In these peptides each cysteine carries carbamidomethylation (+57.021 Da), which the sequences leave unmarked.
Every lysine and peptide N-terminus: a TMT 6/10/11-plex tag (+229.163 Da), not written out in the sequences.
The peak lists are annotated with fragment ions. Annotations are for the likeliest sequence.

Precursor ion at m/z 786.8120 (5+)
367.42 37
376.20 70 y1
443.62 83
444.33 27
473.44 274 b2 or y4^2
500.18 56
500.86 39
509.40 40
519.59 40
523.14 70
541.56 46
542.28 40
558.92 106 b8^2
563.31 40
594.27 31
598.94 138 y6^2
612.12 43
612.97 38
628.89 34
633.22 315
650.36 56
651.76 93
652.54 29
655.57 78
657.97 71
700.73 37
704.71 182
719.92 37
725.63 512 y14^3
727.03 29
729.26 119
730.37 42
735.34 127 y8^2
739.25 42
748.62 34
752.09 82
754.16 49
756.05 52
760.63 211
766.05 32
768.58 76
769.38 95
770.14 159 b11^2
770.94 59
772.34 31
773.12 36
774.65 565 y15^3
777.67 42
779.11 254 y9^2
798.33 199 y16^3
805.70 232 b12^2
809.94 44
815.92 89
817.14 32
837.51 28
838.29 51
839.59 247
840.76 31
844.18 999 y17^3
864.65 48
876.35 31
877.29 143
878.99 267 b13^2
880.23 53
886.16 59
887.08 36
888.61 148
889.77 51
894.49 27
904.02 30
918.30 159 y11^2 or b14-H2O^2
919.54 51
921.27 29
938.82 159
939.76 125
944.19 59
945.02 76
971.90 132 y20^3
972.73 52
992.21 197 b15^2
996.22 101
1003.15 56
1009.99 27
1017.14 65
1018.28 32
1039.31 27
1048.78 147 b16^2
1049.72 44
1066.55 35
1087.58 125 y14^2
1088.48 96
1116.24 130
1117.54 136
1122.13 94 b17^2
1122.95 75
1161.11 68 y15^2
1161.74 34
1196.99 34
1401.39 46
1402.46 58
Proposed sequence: NEESQSIVWVHAFPELFMSCLNHPDKK
Assignment confidence: almost certain, 99%
Other candidates: -
PTMs: only the fixed ones
Precursor mass error: +0.6 ppm
Matched intensity: 48%
Bond coverage: 13 of 26
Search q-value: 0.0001
Protein: Ataxin-10 (Atxn10, P28658)
Observed mass: 3929.024 Da

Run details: This sample is of Mus musculus origin. The digesting enzyme was trypsin. MS2 fragmentation method: CID. Fragment masses are of low resolution, good to about 0.5 m/z.